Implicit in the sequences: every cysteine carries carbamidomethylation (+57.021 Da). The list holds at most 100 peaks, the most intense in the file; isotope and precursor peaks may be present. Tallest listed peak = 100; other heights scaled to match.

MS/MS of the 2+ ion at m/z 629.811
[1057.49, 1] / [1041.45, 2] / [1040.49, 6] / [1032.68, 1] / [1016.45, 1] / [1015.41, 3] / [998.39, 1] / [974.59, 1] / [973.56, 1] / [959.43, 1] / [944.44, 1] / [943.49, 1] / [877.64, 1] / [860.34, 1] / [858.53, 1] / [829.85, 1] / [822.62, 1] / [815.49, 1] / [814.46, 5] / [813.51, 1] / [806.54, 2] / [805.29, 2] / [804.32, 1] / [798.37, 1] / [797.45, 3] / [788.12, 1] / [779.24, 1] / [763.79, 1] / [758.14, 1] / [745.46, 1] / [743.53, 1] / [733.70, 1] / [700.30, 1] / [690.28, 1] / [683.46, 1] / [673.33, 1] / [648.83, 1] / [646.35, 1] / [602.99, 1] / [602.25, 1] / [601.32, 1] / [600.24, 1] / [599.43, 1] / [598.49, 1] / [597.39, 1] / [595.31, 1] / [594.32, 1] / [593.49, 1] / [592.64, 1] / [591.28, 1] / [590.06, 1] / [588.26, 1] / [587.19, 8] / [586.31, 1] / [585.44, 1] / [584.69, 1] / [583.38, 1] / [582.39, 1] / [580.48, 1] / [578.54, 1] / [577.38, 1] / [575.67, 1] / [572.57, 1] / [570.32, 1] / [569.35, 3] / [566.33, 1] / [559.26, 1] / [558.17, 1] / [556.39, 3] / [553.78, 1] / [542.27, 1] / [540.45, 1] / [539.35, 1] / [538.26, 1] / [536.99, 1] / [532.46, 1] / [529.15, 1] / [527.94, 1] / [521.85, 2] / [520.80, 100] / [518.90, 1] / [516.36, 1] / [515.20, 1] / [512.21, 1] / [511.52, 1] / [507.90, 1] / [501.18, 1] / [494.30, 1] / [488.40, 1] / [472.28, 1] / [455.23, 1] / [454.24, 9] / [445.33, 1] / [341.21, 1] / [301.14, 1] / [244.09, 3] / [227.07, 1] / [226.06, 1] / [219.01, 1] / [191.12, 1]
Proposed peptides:
  FAPENMDPIPK, 99%
Share of listed intensity explained: 69%
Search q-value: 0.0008
Observed mass: 1257.607 Da
Peptide ends: one end was not made by the enzyme
Stretches of unproven order: P3-E4, N5-M6, P8-I9, P10-K11
Interpreted peaks:
244.09,y2
454.24,y4
455.23,y4 13C
520.80,y9(2+)
556.39,y10(2+)
569.35,y5
570.32,y5 13C
797.45,y7-17
798.37,y7-17 13C
805.29,b7
814.46,y7
815.49,y7 13C
1015.41,b9
1016.45,b9 13C
1040.49,y9
1041.45,y9 13C

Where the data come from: Proteins were subjected to digestion with trypsin. How were the spectra acquired? On LTQ Orbitrap Velos, using CID. The fragment scans are low resolution (about ±0.5 m/z).